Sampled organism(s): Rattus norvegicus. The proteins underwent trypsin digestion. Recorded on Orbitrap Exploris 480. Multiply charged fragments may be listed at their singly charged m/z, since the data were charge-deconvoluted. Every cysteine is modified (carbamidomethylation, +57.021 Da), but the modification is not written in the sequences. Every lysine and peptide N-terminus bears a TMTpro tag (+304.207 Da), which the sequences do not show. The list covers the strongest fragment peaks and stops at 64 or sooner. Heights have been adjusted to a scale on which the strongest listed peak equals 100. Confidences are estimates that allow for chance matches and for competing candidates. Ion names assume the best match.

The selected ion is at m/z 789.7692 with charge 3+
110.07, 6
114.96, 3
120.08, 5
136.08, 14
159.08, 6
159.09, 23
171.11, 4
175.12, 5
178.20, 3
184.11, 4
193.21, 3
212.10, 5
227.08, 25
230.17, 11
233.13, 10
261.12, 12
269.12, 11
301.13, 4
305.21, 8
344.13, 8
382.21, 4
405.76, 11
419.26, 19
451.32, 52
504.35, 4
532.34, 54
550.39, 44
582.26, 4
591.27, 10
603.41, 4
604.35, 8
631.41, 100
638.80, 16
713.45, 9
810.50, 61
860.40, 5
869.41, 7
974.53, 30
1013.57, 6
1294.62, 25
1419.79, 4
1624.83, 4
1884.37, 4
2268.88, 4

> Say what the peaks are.
136.08: Imm-Y
171.11: internal-GL
184.11: internal-PN-CO
212.10: internal-PN
233.13: internal-PY-CO
261.12: internal-PY
269.12: internal-PNG
305.21: whole tag
344.13: internal-PMD
382.21: internal-PNGL
405.76: y4++
419.26: b1
451.32: y1
504.35: a2
532.34: b2
550.39: y2
603.41: a3
631.41: b3
713.45: y3
810.50: y4
974.53: b6

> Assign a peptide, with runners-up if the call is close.
NLVPMDPNGLSDPYVK - almost certain, 99%

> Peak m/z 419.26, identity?
The peak at m/z 419.26 is the ion b1, which here means the first residue (N), charge 1+.

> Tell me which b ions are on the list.
b1, b2, b3 and b6.

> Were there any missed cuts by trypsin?
There are none.

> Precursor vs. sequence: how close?
Theoretical m/z 789.7673; mass error +2.4 ppm.